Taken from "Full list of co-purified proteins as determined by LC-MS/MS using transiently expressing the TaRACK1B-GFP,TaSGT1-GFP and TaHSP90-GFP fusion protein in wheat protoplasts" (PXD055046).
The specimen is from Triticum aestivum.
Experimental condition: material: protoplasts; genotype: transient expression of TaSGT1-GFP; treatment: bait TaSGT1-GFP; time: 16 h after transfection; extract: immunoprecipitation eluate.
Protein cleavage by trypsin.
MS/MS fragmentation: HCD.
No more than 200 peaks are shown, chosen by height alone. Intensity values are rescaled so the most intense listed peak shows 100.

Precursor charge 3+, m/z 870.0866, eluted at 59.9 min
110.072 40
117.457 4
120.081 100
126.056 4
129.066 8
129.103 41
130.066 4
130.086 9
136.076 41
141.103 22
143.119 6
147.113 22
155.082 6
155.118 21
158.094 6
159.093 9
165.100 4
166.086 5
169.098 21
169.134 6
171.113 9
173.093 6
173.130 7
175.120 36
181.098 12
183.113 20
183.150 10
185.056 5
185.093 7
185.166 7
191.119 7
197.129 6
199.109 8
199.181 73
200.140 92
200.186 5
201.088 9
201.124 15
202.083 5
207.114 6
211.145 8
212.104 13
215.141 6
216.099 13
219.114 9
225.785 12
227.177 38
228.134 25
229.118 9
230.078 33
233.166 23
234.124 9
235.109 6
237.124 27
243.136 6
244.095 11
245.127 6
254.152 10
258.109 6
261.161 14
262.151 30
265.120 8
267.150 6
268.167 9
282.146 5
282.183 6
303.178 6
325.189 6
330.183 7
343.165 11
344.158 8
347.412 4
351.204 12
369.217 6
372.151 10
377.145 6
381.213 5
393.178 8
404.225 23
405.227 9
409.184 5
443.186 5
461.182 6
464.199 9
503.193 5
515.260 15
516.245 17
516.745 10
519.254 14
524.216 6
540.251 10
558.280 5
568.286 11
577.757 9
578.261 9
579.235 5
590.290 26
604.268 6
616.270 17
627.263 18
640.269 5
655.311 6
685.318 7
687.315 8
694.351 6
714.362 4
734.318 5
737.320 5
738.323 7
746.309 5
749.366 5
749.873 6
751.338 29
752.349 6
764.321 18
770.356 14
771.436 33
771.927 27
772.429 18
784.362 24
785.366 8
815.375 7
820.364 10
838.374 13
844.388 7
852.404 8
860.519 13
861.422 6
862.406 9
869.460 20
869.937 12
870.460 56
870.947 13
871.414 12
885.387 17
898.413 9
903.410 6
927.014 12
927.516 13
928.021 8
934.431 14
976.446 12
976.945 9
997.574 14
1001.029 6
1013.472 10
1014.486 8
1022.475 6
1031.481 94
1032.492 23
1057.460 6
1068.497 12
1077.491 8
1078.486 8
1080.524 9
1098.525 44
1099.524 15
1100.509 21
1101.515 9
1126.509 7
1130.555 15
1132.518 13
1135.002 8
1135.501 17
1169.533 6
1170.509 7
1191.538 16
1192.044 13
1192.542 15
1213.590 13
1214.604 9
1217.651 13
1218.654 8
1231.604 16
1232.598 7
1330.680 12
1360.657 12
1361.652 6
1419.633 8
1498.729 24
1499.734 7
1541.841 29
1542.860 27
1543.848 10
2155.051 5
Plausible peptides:
  IIIDSN[Deamidated]NNPEHFLTTNPFYDSR | fair, 70%
  IIIDSNN[Deamidated]NPEHFLTTNPFYDSR | speculative, 10%
  IIIDSNNN[Deamidated]PEHFLTTNPFYDSR | speculative, 10%
  IIIDSNNNPEHFLTTNPFYDSR at M+1 | speculative, 5%
Annotation (first sequence):
110.072: imm H
120.081: imm F
136.076: imm Y
158.094: y1-NH3
175.120: y1
199.181: a2
200.186: a2+i
227.177: b2
245.127: y2-NH3
262.151: y2
344.158: y5²⁺
540.251: y4
687.315: y5
749.366: y12²⁺
749.873: y12²⁺+i
784.362: y6
785.366: y6+i
862.406: y14²⁺
898.413: y7
976.446: y16²⁺
976.945: y16²⁺+i
1068.497: y18-H2O²⁺
1077.491: y18²⁺
1100.509: y9
1101.515: y9+i
1135.002: y19²⁺
1135.501: y19²⁺+i
1191.538: y20²⁺
1192.044: y20²⁺+i
1192.542: y20²⁺+2i
1213.590: y10
1214.604: y10+i
1360.657: y11
1361.652: y11+i